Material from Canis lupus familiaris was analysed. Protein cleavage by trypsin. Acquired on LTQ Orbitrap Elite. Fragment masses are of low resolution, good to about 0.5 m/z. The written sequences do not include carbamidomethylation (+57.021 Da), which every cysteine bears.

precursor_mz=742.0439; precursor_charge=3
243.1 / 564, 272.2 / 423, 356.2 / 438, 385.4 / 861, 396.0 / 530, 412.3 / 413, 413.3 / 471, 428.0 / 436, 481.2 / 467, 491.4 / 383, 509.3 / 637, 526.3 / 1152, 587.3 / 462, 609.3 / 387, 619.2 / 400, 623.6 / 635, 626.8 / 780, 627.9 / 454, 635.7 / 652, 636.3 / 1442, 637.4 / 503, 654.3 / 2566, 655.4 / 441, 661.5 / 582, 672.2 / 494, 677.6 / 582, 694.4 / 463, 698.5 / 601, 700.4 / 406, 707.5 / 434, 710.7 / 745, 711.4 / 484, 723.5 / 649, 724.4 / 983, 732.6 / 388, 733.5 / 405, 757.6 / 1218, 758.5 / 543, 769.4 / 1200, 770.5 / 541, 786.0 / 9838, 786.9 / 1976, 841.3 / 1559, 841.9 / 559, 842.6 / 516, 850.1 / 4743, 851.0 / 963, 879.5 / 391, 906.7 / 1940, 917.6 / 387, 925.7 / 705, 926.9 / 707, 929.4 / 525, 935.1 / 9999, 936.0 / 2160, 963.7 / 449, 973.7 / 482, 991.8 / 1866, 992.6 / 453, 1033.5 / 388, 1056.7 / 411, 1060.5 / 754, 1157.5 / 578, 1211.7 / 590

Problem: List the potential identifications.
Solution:
#1 GGQIGLQGPGLSVSGFPGHSESR (0.99)

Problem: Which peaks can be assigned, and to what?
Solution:
672.2: y6
769.4: y7
1060.5: y10
757.6: y15(2+)
786.0: y16(2+)
850.1: y17(2+)
906.7: y18(2+)
935.1: y19(2+)
991.8: y20(2+)
243.1: b3
356.2: b4
413.3: b5
526.3: b6
654.3: b7
711.4: b8
917.6: b20(2+)
509.3: b6-NH3
636.3: b7-H2O
694.4: b8-NH3
385.4: y7(2+) or a5
841.3: y17-H2O(2+) or y17-NH3(2+)
655.4: b7 M+1
770.5: y7 M+1